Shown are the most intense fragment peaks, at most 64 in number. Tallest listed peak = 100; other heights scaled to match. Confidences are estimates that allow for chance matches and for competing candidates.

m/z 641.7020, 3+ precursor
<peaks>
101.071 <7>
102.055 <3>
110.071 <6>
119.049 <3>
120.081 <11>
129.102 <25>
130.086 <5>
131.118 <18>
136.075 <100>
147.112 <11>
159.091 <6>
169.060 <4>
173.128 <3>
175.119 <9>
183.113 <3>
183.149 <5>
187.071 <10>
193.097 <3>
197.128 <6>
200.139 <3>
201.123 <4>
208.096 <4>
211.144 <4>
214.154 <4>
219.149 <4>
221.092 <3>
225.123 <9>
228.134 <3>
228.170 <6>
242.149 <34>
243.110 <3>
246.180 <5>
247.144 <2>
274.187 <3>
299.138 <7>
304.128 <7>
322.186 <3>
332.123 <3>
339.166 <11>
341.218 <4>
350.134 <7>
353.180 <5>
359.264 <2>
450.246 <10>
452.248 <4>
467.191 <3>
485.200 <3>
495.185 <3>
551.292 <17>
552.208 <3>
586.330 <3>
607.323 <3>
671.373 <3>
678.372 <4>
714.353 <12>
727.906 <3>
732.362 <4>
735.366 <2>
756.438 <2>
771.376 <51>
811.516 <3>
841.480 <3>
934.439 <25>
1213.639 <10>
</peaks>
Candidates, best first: {"LQLQVKPSANDQELLVK": "90%"}
Elemental formula: C85H147N23O27 | Calculated monoisotopic mass: 1922.0837 Da | Mass error: +0.3 ppm | Intensity explained: 24% | From protein: BPI fold-containing family B member 1 (BPIFB1, Q8TDL5) | Species: Homo sapiens | Neutral mass: 1922.084 Da | Order not shown by the fragments: L1-Q2, L3-V5, P7-L14
What each peak is:
147.112 → y1
246.180 → y2
359.264 → y3
1213.639 → y11
607.323 → y11²⁺
671.373 → y12²⁺
841.480 → y15²⁺
242.149 → b2
129.102 → y1-H2O
130.086 → y1-NH3
228.170 → y2-H2O
225.123 → b2-NH3
214.154 → a2
101.071 → immonium Q
102.055 → immonium E

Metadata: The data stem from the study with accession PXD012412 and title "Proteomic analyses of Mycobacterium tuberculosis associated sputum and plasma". The study covers Mycobacterium tuberculosis and Homo sapiens. Experimental condition: extract: FASP tryptic digest. The digest was prepared with trypsin. Fragmentation was carried out by HCD, with Q Exactive as the instrument.